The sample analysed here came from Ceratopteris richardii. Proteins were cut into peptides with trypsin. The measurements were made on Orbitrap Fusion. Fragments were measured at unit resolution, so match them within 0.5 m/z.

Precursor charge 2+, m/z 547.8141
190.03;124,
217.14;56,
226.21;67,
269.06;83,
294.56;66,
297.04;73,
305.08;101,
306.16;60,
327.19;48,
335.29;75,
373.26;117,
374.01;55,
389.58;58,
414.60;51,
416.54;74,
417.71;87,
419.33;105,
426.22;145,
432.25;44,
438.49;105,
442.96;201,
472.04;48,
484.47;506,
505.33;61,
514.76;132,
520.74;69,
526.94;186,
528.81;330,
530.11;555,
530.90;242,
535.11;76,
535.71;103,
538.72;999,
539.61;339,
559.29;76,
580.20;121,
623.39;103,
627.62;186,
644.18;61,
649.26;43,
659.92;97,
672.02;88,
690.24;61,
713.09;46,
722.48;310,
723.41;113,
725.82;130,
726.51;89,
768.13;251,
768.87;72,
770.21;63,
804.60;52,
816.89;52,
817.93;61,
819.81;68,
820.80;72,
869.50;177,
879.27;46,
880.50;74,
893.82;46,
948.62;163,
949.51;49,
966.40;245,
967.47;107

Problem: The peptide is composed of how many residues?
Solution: Number of residues: 10.

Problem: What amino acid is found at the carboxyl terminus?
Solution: Lysine (K)

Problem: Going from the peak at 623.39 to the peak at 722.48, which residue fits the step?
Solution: Spacing 99.09 -> valine (V), residue mass 99.07.

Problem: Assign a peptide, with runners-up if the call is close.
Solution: KPTPQAVPEK [99%]

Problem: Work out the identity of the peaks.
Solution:
373.26,y3
869.50,y8
226.21,b2
327.19,b3
623.39,b6
722.48,b7
948.62,b9
538.72,precursor-H2O++
723.41,b7 M+1

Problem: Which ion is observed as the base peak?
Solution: The ion precursor-H2O++ gives the peak at m/z 538.72; it corresponds to the whole peptide after loss of water.